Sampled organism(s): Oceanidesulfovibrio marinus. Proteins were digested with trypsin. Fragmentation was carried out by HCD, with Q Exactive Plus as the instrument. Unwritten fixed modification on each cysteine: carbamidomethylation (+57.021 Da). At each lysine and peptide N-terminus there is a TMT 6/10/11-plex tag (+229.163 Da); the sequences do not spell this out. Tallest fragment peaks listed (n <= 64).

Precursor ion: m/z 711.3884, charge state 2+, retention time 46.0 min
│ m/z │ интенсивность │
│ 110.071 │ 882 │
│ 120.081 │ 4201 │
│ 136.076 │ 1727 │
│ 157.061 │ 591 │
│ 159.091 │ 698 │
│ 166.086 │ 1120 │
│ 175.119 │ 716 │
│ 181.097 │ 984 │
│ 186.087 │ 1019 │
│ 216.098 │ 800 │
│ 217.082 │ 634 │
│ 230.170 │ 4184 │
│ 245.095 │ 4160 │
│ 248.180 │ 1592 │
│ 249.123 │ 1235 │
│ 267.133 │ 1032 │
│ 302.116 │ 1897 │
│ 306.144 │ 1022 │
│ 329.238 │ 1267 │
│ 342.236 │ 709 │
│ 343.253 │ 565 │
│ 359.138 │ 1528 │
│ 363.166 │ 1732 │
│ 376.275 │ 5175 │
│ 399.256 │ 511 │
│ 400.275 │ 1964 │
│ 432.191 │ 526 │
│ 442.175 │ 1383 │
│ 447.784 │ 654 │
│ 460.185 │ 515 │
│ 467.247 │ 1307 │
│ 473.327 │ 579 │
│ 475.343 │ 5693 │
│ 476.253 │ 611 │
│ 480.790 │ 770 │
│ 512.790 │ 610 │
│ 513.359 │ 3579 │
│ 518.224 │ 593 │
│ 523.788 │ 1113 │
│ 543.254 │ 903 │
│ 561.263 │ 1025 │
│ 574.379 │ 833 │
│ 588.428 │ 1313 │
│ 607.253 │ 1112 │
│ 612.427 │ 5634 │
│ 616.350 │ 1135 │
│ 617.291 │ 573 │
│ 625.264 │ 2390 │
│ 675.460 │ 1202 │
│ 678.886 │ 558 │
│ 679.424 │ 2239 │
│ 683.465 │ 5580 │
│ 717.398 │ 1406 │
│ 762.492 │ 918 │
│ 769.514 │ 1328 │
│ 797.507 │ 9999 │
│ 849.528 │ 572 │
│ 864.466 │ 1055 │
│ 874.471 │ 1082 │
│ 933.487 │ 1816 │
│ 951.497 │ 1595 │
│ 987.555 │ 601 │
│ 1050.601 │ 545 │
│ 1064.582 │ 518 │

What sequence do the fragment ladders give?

The precursor ion (m/z 711.3884, charge 2+) has a neutral mass of 1420.762 Da.

y ladder, starting at 19.018 for water plus a proton, read from the C-terminus:
y1 166.086: +147.068 = F
y2 267.133: +101.047 = T
y? 625.264: +358.131 = unidentified residues
Remaining mass between the last y ion and MH+: 796.51 = unidentified residues

Here is the b series, read from the N-terminus and starting from a proton (1.007):
b1 329.238: +328.231 = V with the terminal +229.16
b2 400.275: +71.037 = A
b3 513.359: +113.084 = L/I
b4 612.427: +99.068 = V
b5 683.465: +71.038 = A
b6 797.507: +114.042 = N

Together the steps give VALVAN<gap 358.131>TF, with each open stretch written as its mass. Read L as L or I.

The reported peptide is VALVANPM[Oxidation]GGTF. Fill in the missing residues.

The gap of 358.131 is PM[Oxidation]GG, calculated 358.131.
Calculated mass 1420.759 Da; observed 1420.762 Da.

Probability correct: 99%
Fragment annotation: [(797.51, "b6"), (612.43, "b4"), (683.47, "b5"), (120.08, "imm(F)"), (230.17, "tag ion"), (513.36, "b3"), (625.26, "y6"), (400.28, "b2"), (302.12, "internal PM[Oxidation]G"), (363.17, "y4-H2O"), (359.14, "internal NPM[Oxidation]"), (769.51, "a6"), (329.24, "b1"), (249.12, "y2-H2O"), (166.09, "y1"), (607.25, "y6-H2O"), (267.13, "y2"), (561.26, "y6-CH4SO"), (306.14, "y3-H2O"), (216.10, "internal GGT"), (460.19, "internal PM[Oxidation]GGT")]